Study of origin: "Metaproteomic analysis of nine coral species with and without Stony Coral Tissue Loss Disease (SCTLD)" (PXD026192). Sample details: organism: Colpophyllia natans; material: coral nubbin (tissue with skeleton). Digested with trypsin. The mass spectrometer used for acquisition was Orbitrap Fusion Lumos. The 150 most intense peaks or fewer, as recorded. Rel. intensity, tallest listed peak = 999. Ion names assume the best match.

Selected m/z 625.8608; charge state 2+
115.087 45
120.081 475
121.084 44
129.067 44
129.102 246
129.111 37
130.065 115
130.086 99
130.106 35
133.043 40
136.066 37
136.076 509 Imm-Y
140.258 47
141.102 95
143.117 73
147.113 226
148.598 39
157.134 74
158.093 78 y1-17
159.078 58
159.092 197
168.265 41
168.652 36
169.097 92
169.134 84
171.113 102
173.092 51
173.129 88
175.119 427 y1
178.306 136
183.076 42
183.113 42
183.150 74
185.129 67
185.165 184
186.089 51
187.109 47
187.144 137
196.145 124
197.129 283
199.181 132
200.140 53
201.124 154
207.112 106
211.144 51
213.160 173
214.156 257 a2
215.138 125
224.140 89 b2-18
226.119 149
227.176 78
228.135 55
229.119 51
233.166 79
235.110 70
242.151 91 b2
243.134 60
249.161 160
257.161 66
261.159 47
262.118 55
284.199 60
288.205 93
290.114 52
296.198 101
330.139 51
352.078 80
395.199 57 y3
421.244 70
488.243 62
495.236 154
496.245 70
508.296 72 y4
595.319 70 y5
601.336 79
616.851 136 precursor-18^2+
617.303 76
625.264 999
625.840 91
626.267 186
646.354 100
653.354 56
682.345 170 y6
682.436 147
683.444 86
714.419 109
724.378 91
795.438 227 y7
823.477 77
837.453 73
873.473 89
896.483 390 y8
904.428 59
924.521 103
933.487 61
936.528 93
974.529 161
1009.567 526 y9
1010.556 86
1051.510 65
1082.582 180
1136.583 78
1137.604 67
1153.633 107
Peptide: QILTLSSLGYR
Est. probability: 99%
Not ruled out: none found
PTMs: none
Formula: C56H95N15O17
Calculated monoisotopic mass: 1249.7030 Da
Precursor error: +3.2 ppm
Cleavages seen: 8 of 10
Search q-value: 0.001